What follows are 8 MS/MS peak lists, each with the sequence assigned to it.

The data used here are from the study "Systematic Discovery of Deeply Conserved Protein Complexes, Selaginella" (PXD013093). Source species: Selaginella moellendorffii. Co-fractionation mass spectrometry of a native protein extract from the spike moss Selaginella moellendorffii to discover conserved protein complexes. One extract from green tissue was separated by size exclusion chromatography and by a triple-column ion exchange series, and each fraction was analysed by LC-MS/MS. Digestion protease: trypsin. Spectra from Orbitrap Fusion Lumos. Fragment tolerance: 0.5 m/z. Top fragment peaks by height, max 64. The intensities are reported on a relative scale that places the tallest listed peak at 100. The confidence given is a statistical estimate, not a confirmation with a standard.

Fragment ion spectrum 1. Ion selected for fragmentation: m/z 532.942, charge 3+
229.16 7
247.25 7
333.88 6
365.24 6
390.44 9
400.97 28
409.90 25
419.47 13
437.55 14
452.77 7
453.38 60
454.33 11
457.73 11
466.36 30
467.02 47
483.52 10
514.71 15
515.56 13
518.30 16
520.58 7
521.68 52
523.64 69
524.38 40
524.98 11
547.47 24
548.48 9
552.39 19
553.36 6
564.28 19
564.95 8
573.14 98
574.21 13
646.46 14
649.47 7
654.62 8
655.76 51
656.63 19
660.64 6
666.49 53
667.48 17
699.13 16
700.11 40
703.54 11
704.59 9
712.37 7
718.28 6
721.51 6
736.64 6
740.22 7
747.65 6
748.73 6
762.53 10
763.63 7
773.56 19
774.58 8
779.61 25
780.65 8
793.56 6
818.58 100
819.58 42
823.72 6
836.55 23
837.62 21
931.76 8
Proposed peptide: RFELNSALNVYDR (99%)
Backbone bonds with an ion: 6 of 12; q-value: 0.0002; Residues whose order the peaks leave open: R1-S6, D12-R13
What each peak is:
229.16 7 unassigned
247.25 7 unassigned
333.88 6 y5^2
365.24 6 unassigned
390.44 9 y6^2
400.97 28 b7-18^2
409.90 25 b7^2
419.47 13 unassigned
437.55 14 unassigned
452.77 7 unassigned
453.38 60 y3
454.33 11 y3 M+1
457.73 11 unassigned
466.36 30 b8^2
467.02 47 unassigned
483.52 10 unassigned
514.71 15 unassigned
515.56 13 unassigned
518.30 16 unassigned
520.58 7 unassigned
521.68 52 unassigned
523.64 69 b9^2
524.38 40 unassigned
524.98 11 unassigned
547.47 24 unassigned
548.48 9 unassigned
552.39 19 y4
553.36 6 y4 M+1
564.28 19 unassigned
564.95 8 unassigned
573.14 98 b10^2
574.21 13 unassigned
646.46 14 unassigned
649.47 7 y5-17
654.62 8 b11^2
655.76 51 unassigned
656.63 19 unassigned
660.64 6 unassigned
666.49 53 y5
667.48 17 y5 M+1
699.13 16 unassigned
700.11 40 unassigned
703.54 11 unassigned
704.59 9 unassigned
712.37 7 unassigned
718.28 6 unassigned
721.51 6 unassigned
736.64 6 unassigned
740.22 7 unassigned
747.65 6 b6
748.73 6 unassigned
762.53 10 y6-17
763.63 7 unassigned
773.56 19 unassigned
774.58 8 unassigned
779.61 25 y6
780.65 8 y6 M+1
793.56 6 unassigned
818.58 100 b7
819.58 42 b7 M+1
823.72 6 unassigned
836.55 23 unassigned
837.62 21 unassigned
931.76 8 b8

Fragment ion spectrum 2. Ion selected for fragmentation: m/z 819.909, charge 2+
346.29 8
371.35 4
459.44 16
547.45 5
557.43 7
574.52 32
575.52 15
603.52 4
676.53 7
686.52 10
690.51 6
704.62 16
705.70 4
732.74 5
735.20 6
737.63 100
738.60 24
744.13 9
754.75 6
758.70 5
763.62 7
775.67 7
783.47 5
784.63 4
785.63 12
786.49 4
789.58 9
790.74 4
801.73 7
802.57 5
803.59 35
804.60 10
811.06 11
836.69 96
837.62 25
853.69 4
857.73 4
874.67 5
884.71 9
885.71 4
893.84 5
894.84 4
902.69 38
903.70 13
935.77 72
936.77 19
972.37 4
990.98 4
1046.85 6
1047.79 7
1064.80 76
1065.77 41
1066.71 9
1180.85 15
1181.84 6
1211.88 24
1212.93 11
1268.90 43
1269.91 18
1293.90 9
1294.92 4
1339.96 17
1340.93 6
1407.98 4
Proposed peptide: IGEAGFEVVYDINGR (99%)
Backbone bonds with an ion: 13 of 14; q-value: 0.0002; Residues whose order the peaks leave open: G14-R15
What each peak is:
346.29 8 y3
371.35 4 b4
459.44 16 y4
547.45 5 a6
557.43 7 unassigned
574.52 32 y5
575.52 15 b6
603.52 4 unassigned
676.53 7 unassigned
686.52 10 b7-18
690.51 6 unassigned
704.62 16 b7
705.70 4 b7 M+1
732.74 5 unassigned
735.20 6 y13^2
737.63 100 y6
738.60 24 y6 M+1
744.13 9 unassigned
754.75 6 unassigned
758.70 5 unassigned
763.62 7 y14^2
775.67 7 a8
783.47 5 unassigned
784.63 4 unassigned
785.63 12 b8-18
786.49 4 b8-18 M+1
789.58 9 unassigned
790.74 4 unassigned
801.73 7 unassigned
802.57 5 unassigned
803.59 35 b8
804.60 10 b8 M+1
811.06 11 p-18^2
836.69 96 y7
837.62 25 y7 M+1
853.69 4 unassigned
857.73 4 unassigned
874.67 5 a9
884.71 9 b9-18
885.71 4 unassigned
893.84 5 unassigned
894.84 4 unassigned
902.69 38 b9
903.70 13 b9 M+1
935.77 72 y8
936.77 19 y8 M+1
972.37 4 unassigned
990.98 4 unassigned
1046.85 6 y9-18
1047.79 7 unassigned
1064.80 76 y9
1065.77 41 unassigned
1066.71 9 unassigned
1180.85 15 b11
1181.84 6 b11 M+1
1211.88 24 y10
1212.93 11 y10 M+1
1268.90 43 y11
1269.91 18 y11 M+1
1293.90 9 b12
1294.92 4 b12 M+1
1339.96 17 y12
1340.93 6 y12 M+1
1407.98 4 b13

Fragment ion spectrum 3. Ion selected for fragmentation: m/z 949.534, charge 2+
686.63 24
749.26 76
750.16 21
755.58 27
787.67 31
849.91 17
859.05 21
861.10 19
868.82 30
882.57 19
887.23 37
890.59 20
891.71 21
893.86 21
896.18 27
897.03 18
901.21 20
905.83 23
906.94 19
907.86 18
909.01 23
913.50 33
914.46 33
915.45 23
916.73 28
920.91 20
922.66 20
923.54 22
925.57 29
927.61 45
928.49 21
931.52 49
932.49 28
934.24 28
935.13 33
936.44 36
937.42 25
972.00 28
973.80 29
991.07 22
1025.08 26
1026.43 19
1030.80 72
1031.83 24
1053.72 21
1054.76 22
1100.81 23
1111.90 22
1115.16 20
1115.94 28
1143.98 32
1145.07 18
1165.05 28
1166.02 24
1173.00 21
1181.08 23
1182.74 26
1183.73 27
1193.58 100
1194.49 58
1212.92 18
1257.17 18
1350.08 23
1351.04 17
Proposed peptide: ILGSAAELIGWTPLVETK (90%)
Backbone bonds with an ion: 5 of 17; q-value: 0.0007; Residues whose order the peaks leave open: I1-L8, P13-K18
What each peak is:
686.63 24 y6
749.26 76 unassigned
750.16 21 unassigned
755.58 27 b8
787.67 31 y7
849.91 17 unassigned
859.05 21 unassigned
861.10 19 unassigned
868.82 30 b9
882.57 19 unassigned
887.23 37 unassigned
890.59 20 unassigned
891.71 21 unassigned
893.86 21 unassigned
896.18 27 unassigned
897.03 18 unassigned
901.21 20 unassigned
905.83 23 unassigned
906.94 19 unassigned
907.86 18 unassigned
909.01 23 unassigned
913.50 33 unassigned
914.46 33 unassigned
915.45 23 unassigned
916.73 28 unassigned
920.91 20 unassigned
922.66 20 unassigned
923.54 22 unassigned
925.57 29 unassigned
927.61 45 unassigned
928.49 21 unassigned
931.52 49 unassigned
932.49 28 unassigned
934.24 28 unassigned
935.13 33 unassigned
936.44 36 unassigned
937.42 25 unassigned
972.00 28 unassigned
973.80 29 y8
991.07 22 unassigned
1025.08 26 unassigned
1026.43 19 unassigned
1030.80 72 y9
1031.83 24 y9 M+1
1053.72 21 unassigned
1054.76 22 unassigned
1100.81 23 unassigned
1111.90 22 b11
1115.16 20 unassigned
1115.94 28 unassigned
1143.98 32 y10
1145.07 18 y10 M+1
1165.05 28 unassigned
1166.02 24 unassigned
1173.00 21 unassigned
1181.08 23 unassigned
1182.74 26 unassigned
1183.73 27 unassigned
1193.58 100 unassigned
1194.49 58 unassigned
1212.92 18 b12
1257.17 18 unassigned
1350.08 23 unassigned
1351.04 17 unassigned

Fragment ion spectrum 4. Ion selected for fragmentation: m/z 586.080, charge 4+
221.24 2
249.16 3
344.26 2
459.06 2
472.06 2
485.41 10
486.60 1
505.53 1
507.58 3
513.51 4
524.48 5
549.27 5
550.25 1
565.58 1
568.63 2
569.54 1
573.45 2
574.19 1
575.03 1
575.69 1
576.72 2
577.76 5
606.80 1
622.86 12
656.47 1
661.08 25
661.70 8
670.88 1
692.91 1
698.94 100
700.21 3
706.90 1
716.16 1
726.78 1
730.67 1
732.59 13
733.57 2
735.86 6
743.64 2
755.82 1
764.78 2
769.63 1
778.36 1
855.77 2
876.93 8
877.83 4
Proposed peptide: FTIDIPSDIKDIKPGQDVLVK (99%)
Backbone bonds with an ion: 7 of 20; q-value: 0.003; Residues whose order the peaks leave open: F1-T2, D4-I5, P6-D8, I9-D11, I12-K13, P14-Q16, D17-K21
What each peak is:
221.24 2 unassigned
249.16 3 b2
344.26 2 unassigned
459.06 2 unassigned
472.06 2 unassigned
485.41 10 y13^3
486.60 1 unassigned
505.53 1 unassigned
507.58 3 unassigned
513.51 4 unassigned
524.48 5 unassigned
549.27 5 y10^2
550.25 1 unassigned
565.58 1 unassigned
568.63 2 unassigned
569.54 1 unassigned
573.45 2 y5
574.19 1 unassigned
575.03 1 unassigned
575.69 1 unassigned
576.72 2 unassigned
577.76 5 unassigned
606.80 1 unassigned
622.86 12 unassigned
656.47 1 unassigned
661.08 25 y18^3
661.70 8 y12-18^2 or b18^3
670.88 1 unassigned
692.91 1 unassigned
698.94 100 unassigned
700.21 3 unassigned
706.90 1 unassigned
716.16 1 unassigned
726.78 1 unassigned
730.67 1 unassigned
732.59 13 unassigned
733.57 2 unassigned
735.86 6 unassigned
743.64 2 unassigned
755.82 1 unassigned
764.78 2 unassigned
769.63 1 unassigned
778.36 1 unassigned
855.77 2 y8
876.93 8 y16^2
877.83 4 unassigned

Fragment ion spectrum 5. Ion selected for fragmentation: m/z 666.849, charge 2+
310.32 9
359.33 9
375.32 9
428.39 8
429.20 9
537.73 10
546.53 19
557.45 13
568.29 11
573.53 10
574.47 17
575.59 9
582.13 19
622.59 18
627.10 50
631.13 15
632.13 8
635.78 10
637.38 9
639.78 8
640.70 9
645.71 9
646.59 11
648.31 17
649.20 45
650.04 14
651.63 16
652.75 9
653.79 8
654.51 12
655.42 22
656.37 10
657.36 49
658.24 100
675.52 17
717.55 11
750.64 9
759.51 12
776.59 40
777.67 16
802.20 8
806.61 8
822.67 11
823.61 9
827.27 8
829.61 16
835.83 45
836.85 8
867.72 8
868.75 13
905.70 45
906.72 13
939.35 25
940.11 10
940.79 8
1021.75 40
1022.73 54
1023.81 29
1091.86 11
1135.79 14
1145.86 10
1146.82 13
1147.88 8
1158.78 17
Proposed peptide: GLAWETTSQALR (99%)
Backbone bonds with an ion: 8 of 11; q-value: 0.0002; Residues whose order the peaks leave open: G1-L2, S8-Q9, A10-L11
What each peak is:
310.32 9 unassigned
359.33 9 y3
375.32 9 unassigned
428.39 8 b4
429.20 9 unassigned
537.73 10 unassigned
546.53 19 y9^2
557.45 13 b5
568.29 11 unassigned
573.53 10 unassigned
574.47 17 y5
575.59 9 unassigned
582.13 19 y10^2
622.59 18 unassigned
627.10 50 unassigned
631.13 15 unassigned
632.13 8 unassigned
635.78 10 unassigned
637.38 9 unassigned
639.78 8 unassigned
640.70 9 unassigned
645.71 9 unassigned
646.59 11 unassigned
648.31 17 unassigned
649.20 45 unassigned
650.04 14 unassigned
651.63 16 unassigned
652.75 9 unassigned
653.79 8 unassigned
654.51 12 unassigned
655.42 22 unassigned
656.37 10 unassigned
657.36 49 unassigned
658.24 100 p-18^2
675.52 17 y6
717.55 11 unassigned
750.64 9 unassigned
759.51 12 b7
776.59 40 y7
777.67 16 y7 M+1
802.20 8 unassigned
806.61 8 unassigned
822.67 11 unassigned
823.61 9 unassigned
827.27 8 unassigned
829.61 16 unassigned
835.83 45 unassigned
836.85 8 unassigned
867.72 8 unassigned
868.75 13 unassigned
905.70 45 y8
906.72 13 y8 M+1
939.35 25 unassigned
940.11 10 unassigned
940.79 8 unassigned
1021.75 40 unassigned
1022.73 54 unassigned
1023.81 29 unassigned
1091.86 11 y9
1135.79 14 unassigned
1145.86 10 unassigned
1146.82 13 unassigned
1147.88 8 unassigned
1158.78 17 b11

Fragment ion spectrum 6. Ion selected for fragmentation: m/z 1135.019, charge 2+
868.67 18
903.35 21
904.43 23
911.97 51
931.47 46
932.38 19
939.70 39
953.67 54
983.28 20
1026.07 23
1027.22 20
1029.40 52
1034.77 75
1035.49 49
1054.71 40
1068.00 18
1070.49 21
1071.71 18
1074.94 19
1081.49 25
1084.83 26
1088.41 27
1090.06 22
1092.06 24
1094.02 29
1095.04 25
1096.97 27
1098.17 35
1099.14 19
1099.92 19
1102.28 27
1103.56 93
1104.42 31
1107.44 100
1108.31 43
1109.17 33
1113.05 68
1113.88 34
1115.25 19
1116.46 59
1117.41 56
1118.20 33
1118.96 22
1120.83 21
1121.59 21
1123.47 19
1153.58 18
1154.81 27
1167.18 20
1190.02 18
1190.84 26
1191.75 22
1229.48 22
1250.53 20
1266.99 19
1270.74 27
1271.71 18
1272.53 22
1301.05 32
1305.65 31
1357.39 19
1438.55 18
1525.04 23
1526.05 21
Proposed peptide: (ac)-M(ox)EEPSIEELVDAGLGHEEAR (90%)
Backbone bonds with an ion: 6 of 19; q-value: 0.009; Residues whose order the peaks leave open: M1-I6, G13-R20
What each peak is:
868.67 18 y8
903.35 21 unassigned
904.43 23 unassigned
911.97 51 unassigned
931.47 46 unassigned
932.38 19 unassigned
939.70 39 y9
953.67 54 unassigned
983.28 20 unassigned
1026.07 23 unassigned
1027.22 20 unassigned
1029.40 52 unassigned
1034.77 75 unassigned
1035.49 49 unassigned
1054.71 40 y10
1068.00 18 unassigned
1070.49 21 unassigned
1071.71 18 unassigned
1074.94 19 unassigned
1081.49 25 unassigned
1084.83 26 unassigned
1088.41 27 unassigned
1090.06 22 unassigned
1092.06 24 unassigned
1094.02 29 unassigned
1095.04 25 unassigned
1096.97 27 unassigned
1098.17 35 unassigned
1099.14 19 unassigned
1099.92 19 unassigned
1102.28 27 unassigned
1103.56 93 unassigned
1104.42 31 unassigned
1107.44 100 unassigned
1108.31 43 unassigned
1109.17 33 unassigned
1113.05 68 unassigned
1113.88 34 unassigned
1115.25 19 unassigned
1116.46 59 b9
1117.41 56 unassigned
1118.20 33 unassigned
1118.96 22 unassigned
1120.83 21 unassigned
1121.59 21 unassigned
1123.47 19 unassigned
1153.58 18 y11
1154.81 27 unassigned
1167.18 20 unassigned
1190.02 18 unassigned
1190.84 26 unassigned
1191.75 22 unassigned
1229.48 22 unassigned
1250.53 20 unassigned
1266.99 19 y12
1270.74 27 unassigned
1271.71 18 unassigned
1272.53 22 unassigned
1301.05 32 unassigned
1305.65 31 unassigned
1357.39 19 unassigned
1438.55 18 unassigned
1525.04 23 y14
1526.05 21 y14 M+1

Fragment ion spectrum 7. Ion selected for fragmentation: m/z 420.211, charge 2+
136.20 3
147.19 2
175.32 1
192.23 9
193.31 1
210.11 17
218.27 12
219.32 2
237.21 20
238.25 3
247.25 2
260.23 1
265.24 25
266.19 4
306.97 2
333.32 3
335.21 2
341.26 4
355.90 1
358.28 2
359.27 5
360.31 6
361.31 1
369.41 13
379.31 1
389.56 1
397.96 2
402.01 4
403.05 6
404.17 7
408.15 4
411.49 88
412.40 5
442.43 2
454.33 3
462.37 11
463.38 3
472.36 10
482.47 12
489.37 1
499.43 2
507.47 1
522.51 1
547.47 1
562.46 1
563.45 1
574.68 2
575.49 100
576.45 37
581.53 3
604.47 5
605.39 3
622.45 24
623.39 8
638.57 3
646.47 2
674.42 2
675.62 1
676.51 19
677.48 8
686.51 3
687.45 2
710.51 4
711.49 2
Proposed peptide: YTLEDAK (99%)
Backbone bonds with an ion: 5 of 6; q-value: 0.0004; Residues whose order the peaks leave open: A6-K7
What each peak is:
136.20 3 unassigned
147.19 2 unassigned
175.32 1 unassigned
192.23 9 unassigned
193.31 1 unassigned
210.11 17 unassigned
218.27 12 y2
219.32 2 unassigned
237.21 20 a2
238.25 3 unassigned
247.25 2 unassigned
260.23 1 unassigned
265.24 25 b2
266.19 4 unassigned
306.97 2 unassigned
333.32 3 y3
335.21 2 unassigned
341.26 4 unassigned
355.90 1 unassigned
358.28 2 unassigned
359.27 5 unassigned
360.31 6 b3-18
361.31 1 b3-18 M+1
369.41 13 unassigned
379.31 1 unassigned
389.56 1 unassigned
397.96 2 unassigned
402.01 4 unassigned
403.05 6 unassigned
404.17 7 unassigned
408.15 4 unassigned
411.49 88 p-18^2
412.40 5 unassigned
442.43 2 unassigned
454.33 3 unassigned
462.37 11 y4
463.38 3 y4 M+1
472.36 10 unassigned
482.47 12 unassigned
489.37 1 unassigned
499.43 2 unassigned
507.47 1 unassigned
522.51 1 unassigned
547.47 1 unassigned
562.46 1 unassigned
563.45 1 unassigned
574.68 2 unassigned
575.49 100 y5
576.45 37 y5 M+1
581.53 3 unassigned
604.47 5 b5-18
605.39 3 b5-18 M+1
622.45 24 b5
623.39 8 b5 M+1
638.57 3 unassigned
646.47 2 unassigned
674.42 2 unassigned
675.62 1 unassigned
676.51 19 y6
677.48 8 y6 M+1
686.51 3 unassigned
687.45 2 unassigned
710.51 4 unassigned
711.49 2 unassigned

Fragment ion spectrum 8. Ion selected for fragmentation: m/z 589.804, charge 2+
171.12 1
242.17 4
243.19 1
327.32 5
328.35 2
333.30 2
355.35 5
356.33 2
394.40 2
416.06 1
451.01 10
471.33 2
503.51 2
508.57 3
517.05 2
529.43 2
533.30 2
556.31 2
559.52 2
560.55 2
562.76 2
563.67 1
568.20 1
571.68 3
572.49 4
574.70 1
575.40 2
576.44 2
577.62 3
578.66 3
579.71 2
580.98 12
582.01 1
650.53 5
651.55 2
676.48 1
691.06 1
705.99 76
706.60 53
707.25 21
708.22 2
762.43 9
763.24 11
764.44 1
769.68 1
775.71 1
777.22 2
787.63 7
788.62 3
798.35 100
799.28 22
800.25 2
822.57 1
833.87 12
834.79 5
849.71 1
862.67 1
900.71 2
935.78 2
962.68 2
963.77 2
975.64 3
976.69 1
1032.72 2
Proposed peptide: YDIHFWLGK (90%)
Backbone bonds with an ion: 6 of 8; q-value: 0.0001; Residues whose order the peaks leave open: W6-L7, G8-K9
What each peak is:
171.12 1 unassigned
242.17 4 unassigned
243.19 1 unassigned
327.32 5 unassigned
328.35 2 unassigned
333.30 2 unassigned
355.35 5 unassigned
356.33 2 unassigned
394.40 2 unassigned
416.06 1 unassigned
451.01 10 y7^2
471.33 2 unassigned
503.51 2 y4
508.57 3 y8^2
517.05 2 unassigned
529.43 2 unassigned
533.30 2 unassigned
556.31 2 unassigned
559.52 2 unassigned
560.55 2 unassigned
562.76 2 unassigned
563.67 1 unassigned
568.20 1 unassigned
571.68 3 unassigned
572.49 4 unassigned
574.70 1 unassigned
575.40 2 unassigned
576.44 2 unassigned
577.62 3 unassigned
578.66 3 unassigned
579.71 2 unassigned
580.98 12 p-18^2
582.01 1 unassigned
650.53 5 y5
651.55 2 y5 M+1
676.48 1 unassigned
691.06 1 unassigned
705.99 76 unassigned
706.60 53 unassigned
707.25 21 unassigned
708.22 2 unassigned
762.43 9 unassigned
763.24 11 unassigned
764.44 1 unassigned
769.68 1 unassigned
775.71 1 unassigned
777.22 2 unassigned
787.63 7 y6
788.62 3 y6 M+1
798.35 100 unassigned
799.28 22 unassigned
800.25 2 unassigned
822.57 1 unassigned
833.87 12 unassigned
834.79 5 unassigned
849.71 1 unassigned
862.67 1 unassigned
900.71 2 unassigned
935.78 2 unassigned
962.68 2 unassigned
963.77 2 unassigned
975.64 3 b7
976.69 1 b7 M+1
1032.72 2 unassigned